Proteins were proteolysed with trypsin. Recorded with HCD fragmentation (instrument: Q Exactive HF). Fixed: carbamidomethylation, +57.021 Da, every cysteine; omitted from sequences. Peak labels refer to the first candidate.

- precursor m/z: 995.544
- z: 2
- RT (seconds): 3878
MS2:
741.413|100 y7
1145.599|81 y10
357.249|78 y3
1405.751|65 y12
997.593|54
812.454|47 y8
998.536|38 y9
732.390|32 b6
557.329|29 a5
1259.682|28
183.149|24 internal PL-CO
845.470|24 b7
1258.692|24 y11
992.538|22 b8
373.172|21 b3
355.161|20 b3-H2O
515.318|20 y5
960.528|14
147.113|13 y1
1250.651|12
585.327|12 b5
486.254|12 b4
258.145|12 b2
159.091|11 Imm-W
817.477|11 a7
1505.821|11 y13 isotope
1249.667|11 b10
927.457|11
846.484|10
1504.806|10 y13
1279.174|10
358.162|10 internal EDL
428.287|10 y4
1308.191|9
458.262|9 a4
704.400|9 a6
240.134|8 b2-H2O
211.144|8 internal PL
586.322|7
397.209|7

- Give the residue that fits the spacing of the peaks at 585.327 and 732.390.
  The interval measures 147.063 and matches phenylalanine (F), residue mass 147.068.

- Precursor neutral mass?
  Neutral mass = 2 × (m/z − 1.00728) = 1989.073 Da.

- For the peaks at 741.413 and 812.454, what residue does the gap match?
  Delta = 71.041; match: alanine (A) (residue mass 71.037).

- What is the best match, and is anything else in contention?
  KEDLVFIFWAPESAPLK
Posterior probability: 99%

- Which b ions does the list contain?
  b2, b3, b4, b5, b6, b7, b8 and b10.

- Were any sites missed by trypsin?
  The enzyme failed to cut after K1, giving a count of 1.

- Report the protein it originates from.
  Cofilin-1 (CFL1, P23528), residues 96 to 112; number of other genes with the same peptide: 1.

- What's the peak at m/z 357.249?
  m/z 357.249 is y3: the last 3 residues (PLK), charge 1+.